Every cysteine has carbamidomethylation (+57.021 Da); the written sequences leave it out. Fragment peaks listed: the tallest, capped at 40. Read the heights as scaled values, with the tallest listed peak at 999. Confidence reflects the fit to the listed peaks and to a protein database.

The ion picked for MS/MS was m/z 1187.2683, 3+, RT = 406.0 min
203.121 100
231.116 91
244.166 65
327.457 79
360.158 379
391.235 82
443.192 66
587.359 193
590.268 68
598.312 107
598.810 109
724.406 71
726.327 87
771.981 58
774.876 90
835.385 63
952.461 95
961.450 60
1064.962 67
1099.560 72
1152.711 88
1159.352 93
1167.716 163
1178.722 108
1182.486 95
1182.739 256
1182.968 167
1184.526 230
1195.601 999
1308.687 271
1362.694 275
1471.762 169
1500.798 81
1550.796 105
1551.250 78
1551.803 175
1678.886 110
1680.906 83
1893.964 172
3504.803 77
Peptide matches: {"VMEVTFQGEYPATLVSQGAEIIPSGTEHPVFPK with an M+1 precursor": "90%"}
Chemical formula: C162H248N38O50S | Theoretical neutral mass: 3557.7752 Da | Intensity explained: 62% | Organism: Homo sapiens
Ions assigned: y2 +PK 244.166, y3 +F 391.235, y5 +PV 587.359, y6 +H 724.406, y11 1195.601, y11^2 598.312, y12 +I 1308.687, y14 +EI 1550.796, y16 +GA 1678.886, y18 +SQ 1893.964, y26^2 1362.694, b2 +VM 231.116, b3 +E 360.158, b7 835.385, b10 +GEY 1184.526, a2 203.121, y11^2 iso1 598.810, y14 iso1 1551.803

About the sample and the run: Sample organism: Homo sapiens. Sample details: material: cell lysate tryptic digest; method: 1D RP UHPLC-MS/MS, 600 min gradient. Proteins were digested with trypsin. The method of fragmentation was HCD.